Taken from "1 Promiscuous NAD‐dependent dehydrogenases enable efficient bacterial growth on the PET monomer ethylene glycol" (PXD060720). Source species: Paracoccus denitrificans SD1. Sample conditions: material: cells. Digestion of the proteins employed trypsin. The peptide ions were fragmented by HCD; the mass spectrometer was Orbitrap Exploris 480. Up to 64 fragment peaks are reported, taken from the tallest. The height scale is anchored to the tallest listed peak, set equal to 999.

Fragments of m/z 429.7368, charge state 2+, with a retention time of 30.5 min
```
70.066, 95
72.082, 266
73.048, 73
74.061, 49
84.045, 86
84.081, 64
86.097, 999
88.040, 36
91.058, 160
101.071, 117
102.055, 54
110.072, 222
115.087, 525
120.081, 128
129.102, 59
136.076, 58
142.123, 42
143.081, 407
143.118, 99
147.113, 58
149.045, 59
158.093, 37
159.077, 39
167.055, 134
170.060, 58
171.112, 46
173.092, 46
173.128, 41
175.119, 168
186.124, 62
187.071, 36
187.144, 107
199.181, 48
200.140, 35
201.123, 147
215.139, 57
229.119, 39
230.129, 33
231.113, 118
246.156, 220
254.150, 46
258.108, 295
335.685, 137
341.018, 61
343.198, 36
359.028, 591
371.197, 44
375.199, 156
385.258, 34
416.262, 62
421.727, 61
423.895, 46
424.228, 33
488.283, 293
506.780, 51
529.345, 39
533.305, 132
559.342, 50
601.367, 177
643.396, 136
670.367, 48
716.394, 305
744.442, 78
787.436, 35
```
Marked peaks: 175.12 y1 | 246.16 y2 | 375.20 y3 | 488.28 y4 | 601.37 y5 | 716.39 y6 | 787.44 y7 | 143.08 b2 | 258.11 b3 | 158.09 y1-NH3 | 115.09 a2 | 159.08 AD-CO internal | 187.07 AD internal | 201.12 DL-CO internal | 229.12 DL internal | 84.05 E-H2O immonium | 86.10 L/I immonium | 88.04 D immonium | 102.06 E immonium
First choice: AADLLEAR (prob. 0.99)
Molecular formula: C36H63N11O13
Calculated mass: 857.4607 Da
Intensity explained: 50%
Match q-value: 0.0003
Measured neutral mass: 857.459 Da
Residues the ladder does not order: none